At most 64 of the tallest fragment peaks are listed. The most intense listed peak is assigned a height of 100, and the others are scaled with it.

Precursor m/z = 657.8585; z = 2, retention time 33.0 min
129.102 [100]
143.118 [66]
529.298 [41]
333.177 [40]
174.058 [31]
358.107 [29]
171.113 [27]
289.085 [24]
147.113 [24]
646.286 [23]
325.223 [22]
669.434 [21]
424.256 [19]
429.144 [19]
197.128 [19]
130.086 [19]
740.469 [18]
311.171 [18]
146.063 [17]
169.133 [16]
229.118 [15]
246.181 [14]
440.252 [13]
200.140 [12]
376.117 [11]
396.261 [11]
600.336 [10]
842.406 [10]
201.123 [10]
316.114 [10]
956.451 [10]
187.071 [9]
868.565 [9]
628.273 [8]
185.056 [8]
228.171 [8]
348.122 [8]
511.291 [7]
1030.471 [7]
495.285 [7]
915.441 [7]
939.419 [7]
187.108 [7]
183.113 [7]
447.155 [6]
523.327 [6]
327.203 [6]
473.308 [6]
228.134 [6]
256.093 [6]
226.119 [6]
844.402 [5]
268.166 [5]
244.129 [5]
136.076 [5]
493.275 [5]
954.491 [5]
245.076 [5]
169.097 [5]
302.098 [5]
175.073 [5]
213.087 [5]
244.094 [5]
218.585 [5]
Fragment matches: 147.113 = y(1), 246.181 = y(2), 473.308 = y(4), 669.434 = y(6), 740.469 = y(7), 868.565 = y(8), 174.058 = b(1), 289.085 = b(2), 376.117 = b(3), 447.155 = b(4), 646.286 = b(6), 842.406 = b(8), 956.451 = b(9), 129.102 = y(1)-H2O, 130.086 = y(1)-NH3, 228.171 = y(2)-H2O, 358.107 = b(3)-H2O, 429.144 = b(4)-H2O, 628.273 = b(6)-H2O, 939.419 = b(9)-NH3, 146.063 = a(1), 348.122 = a(3), 268.166 = internal APV, 311.171 = internal PVN, 327.203 = internal VNL, 396.261 = internal KAPV, 424.256 = internal PVNL, 523.327 = internal PVNLV
Sequences that fit:
#1 (ac)-MDSAKAPVNLVK (very high)
PTMs: acetylation on the N-terminus; Protein match: Ribosomal protein S28e (AA0117_g1710, A0A177DAL7); Residues: 1-12
Apparently also in the isolation window: GILDADEAPVKDA [z=2] - 171.113 = b(2), 333.177 = y(3), 529.298 = y(5), 600.336 = y(6), 844.402 = y(8), 915.441 = y(9), 1030.471 = y(10)

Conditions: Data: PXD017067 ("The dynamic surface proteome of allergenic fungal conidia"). Recorded for this sample: organism: Alternaria alternata; material: resting conidia. The peptides come from proteins digested with trypsin. The experiment used Q Exactive as its mass spectrometer.